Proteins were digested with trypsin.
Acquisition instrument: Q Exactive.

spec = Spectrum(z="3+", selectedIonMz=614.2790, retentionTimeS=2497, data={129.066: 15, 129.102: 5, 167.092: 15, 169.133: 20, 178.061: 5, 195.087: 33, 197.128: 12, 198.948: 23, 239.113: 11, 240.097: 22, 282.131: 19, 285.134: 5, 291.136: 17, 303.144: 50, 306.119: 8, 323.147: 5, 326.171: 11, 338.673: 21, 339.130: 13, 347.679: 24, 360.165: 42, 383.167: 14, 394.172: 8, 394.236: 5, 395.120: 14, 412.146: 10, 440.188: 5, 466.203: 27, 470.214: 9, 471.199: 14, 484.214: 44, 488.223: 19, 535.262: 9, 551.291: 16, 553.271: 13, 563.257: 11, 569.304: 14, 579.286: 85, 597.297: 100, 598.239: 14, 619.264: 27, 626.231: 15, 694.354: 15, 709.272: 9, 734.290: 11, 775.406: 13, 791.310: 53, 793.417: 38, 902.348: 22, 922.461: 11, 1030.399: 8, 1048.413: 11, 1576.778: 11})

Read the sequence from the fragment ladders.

For the precursor at m/z 614.2790 in charge state 3+, the neutral mass is 1839.815 Da.

y series from the C-terminal end, starting value H2O + H+ (19.018):
y2 303.144: +284.126 = a gap, perhaps F + H
y3 360.165: +57.021 = G
y4 488.223: +128.058 = Q
y5 619.264: +131.041 = M
y6 734.290: +115.026 = D
y7 791.310: +57.020 = G
y9 1048.413: +257.103 = a gap, perhaps A + W, or C(+57.02) + P, or E + Q
Beyond the last y ion, up to the whole peptide (MH+): 792.41 = unidentified residues

The b series goes from the N-terminus, and its starting value is a proton (1.007):
b(n) 383.167: +382.160 = unidentified residues
b(n) 484.214: +101.047 = T
b(n) 597.297: +113.083 = L/I
b(n) 694.354: +97.057 = P
b(n) 793.417: +99.063 = V
b(n) 922.461: +129.044 = E

Between the cleavages of b 922.461 and y 791.310, by the precursor mass: 128.06 = Q

That gives [382.160 Da]TLPVEQGDMQG[284.126 Da]; these steps do not settle the rest. I and L are not distinguished.

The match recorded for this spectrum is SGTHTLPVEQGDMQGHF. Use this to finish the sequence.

Gap 382.160 -> SGTH (382.160)
Gap 284.126 -> HF (284.127)
Peptide mass: 1839.821 Da (calculated).

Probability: 99%
Ion assignments: 303.144 -> y2+, 360.165 -> y3+, 488.223 -> y4+, 619.264 -> y5+, 734.290 -> y6+, 791.310 -> y7+, 1048.413 -> y9+, 383.167 -> b4+, 484.214 -> b5+, 597.297 -> b6+, 694.354 -> b7+, 347.679 -> b7++, 793.417 -> b8+, 922.461 -> b9+, 285.134 -> y2-H2O+, 470.214 -> y4-H2O+, 471.199 -> y4-NH3+, 902.348 -> y8-NH3+, 1030.399 -> y9-H2O+, 466.203 -> b5-H2O+, 579.286 -> b6-H2O+, 338.673 -> b7-H2O++, 775.406 -> b8-H2O+, 569.304 -> a6+, 167.092 -> GH-CO internal, 169.133 -> PV-CO internal, 195.087 -> GH internal, 197.128 -> PV internal, 239.113 -> TH internal, 323.147 -> QGH internal, 326.171 -> PVE internal